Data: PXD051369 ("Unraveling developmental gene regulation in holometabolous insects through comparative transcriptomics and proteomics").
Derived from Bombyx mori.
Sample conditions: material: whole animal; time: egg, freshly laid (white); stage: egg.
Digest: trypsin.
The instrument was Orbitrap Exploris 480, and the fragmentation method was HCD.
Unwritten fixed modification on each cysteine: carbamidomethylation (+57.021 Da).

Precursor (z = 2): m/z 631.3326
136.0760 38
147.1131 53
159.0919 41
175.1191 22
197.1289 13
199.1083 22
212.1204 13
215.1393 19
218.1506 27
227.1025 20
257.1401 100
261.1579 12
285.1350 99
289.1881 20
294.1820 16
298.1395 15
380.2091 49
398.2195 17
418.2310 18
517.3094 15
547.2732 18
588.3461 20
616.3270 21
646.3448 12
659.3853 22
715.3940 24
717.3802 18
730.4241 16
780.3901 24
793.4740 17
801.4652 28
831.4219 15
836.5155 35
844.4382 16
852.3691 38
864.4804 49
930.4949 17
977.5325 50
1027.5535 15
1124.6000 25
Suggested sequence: HFLFAVEEAAK, probability 99%
PTMs: none; Chemical formula: C60H88N14O16; Monoisotopic mass: 1260.6503 Da; Mass error: +0.3 ppm; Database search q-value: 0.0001; Order not fixed by the main ion series: none
Identified fragments: a2 257.1401, b2 285.1350, y1 147.1131, y9 977.5325, b3-H2O 380.2091, y2 218.1506, y10 1124.6000, b6 715.3940, b5 616.3270, y3 289.1881, y7 717.3802, y5 547.2732, y4 418.2310, b3 398.2195, b7 844.4382, internal FL 261.1579, y6 646.3448
Another precursor seems to contribute: RPALLAGGGAPEAAAAASLAR (3+), giving y1 175.1191, y5 517.3094, y6 588.3461, y7 659.3853, y8 730.4241, b9 793.4740, y9 801.4652, y11 1027.5535